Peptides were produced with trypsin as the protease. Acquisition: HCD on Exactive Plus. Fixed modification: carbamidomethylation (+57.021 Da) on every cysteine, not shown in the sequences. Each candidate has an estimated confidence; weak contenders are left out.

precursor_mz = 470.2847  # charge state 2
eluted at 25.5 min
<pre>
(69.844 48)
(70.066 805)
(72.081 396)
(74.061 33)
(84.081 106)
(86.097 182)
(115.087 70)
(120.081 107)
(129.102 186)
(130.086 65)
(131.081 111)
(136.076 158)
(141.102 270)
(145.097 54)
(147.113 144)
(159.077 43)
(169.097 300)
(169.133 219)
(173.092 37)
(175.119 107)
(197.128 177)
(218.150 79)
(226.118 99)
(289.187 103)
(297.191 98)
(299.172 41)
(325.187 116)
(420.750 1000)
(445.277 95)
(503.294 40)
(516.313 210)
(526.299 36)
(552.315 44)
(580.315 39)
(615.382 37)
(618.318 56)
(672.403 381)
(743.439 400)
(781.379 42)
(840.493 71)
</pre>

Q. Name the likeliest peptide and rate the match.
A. VPAGVAGVAAK [almost certain, 99%]

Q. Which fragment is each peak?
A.
ion	m/z
y1 +K	147.113
y2 +A	218.150
y3 +A	289.187
y5 +GV	445.277
y6 +A	516.313
y7 +V	615.382
y8 +G	672.403
y9 +A	743.439
y10 +P	840.493
y10++	420.750
b2 +VP	197.128
b4 +AG	325.187
b7 +VAG	552.315
y1-H2O	129.102
y1-NH3	130.086
a2	169.133
a4	297.191
internal PA-CO	141.102
internal PA	169.097
internal PAG	226.118
internal AGVA	299.172
P immonium	70.066
V immonium	72.081
K-NH3 immonium	84.081